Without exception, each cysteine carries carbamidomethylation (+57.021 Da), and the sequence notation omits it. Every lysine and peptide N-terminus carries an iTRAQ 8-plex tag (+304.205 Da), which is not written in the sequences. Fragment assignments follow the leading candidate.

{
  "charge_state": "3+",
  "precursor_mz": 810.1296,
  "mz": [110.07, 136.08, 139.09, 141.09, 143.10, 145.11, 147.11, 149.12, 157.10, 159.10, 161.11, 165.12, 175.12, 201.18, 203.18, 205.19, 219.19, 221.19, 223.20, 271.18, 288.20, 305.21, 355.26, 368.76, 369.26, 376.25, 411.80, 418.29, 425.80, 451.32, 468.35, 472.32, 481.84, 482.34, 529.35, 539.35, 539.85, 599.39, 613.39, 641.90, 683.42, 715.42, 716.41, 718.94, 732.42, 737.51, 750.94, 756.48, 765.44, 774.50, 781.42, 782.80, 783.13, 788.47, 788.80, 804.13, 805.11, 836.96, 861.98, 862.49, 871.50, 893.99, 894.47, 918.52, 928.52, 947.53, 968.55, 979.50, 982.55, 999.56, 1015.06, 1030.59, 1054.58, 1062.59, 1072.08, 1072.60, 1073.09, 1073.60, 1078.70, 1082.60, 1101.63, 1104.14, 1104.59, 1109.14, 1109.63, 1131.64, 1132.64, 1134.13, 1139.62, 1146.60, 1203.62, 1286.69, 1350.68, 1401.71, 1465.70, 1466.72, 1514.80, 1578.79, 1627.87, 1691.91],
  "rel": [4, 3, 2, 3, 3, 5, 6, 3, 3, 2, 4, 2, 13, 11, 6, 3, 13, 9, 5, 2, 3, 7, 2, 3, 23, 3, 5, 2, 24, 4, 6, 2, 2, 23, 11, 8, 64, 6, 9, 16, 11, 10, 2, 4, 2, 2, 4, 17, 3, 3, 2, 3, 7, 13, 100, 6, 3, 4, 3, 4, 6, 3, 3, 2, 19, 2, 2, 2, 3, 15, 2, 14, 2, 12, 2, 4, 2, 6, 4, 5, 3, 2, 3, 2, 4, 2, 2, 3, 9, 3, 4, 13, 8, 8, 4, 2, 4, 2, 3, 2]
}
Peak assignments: y1 at 175.12, y2 at 288.20, y4 at 472.32, y5 at 529.35, y7 at 756.48, y8 at 871.50, y9 at 928.52, y10 at 999.56, y11 at 1146.60, y12 at 1203.62, y13 at 1350.68, y14 at 1465.70, y15 at 1578.79, y16 at 1691.91, b1 at 737.51, b1++ at 369.26, b2++ at 425.80, b3++ at 482.34, b4 at 1078.70, b4++ at 539.85, b5++ at 613.39, b6++ at 641.90, b7++ at 715.42, b8++ at 750.94, b10++ at 836.96, b11++ at 893.99, y2-NH3 at 271.18, y10-NH3 at 982.55, y11-CH4SO at 1082.60, y12-CH4SO at 1139.62, y13-CH4SO at 1286.69, y14-CH4SO at 1401.71, y16-CH4SO at 1627.87, b15-NH3++ at 1062.59, p-CH4SO+++ at 788.80, p-H2O+++ at 804.13, whole tag at 305.21
Proposed sequence: KLLDFGM[Oxidation]AGDNIGALLR
Confidence: 99%
Could also be: nothing close
PTMs: oxidation on M7
Molecular formula: C94[13C]14H182N28[15N]2O30S
Intensity explained: 64%
Bonds covered: 15 of 16
Species: Phaeodactylum tricornutum
Residues the ladder does not order: A14-L15

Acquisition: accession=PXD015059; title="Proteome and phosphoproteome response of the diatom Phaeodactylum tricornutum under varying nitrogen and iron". Species of origin: Phaeodactylum tricornutum. Enzyme used for proteolysis: trypsin. MS/MS acquired on LTQ Orbitrap Velos.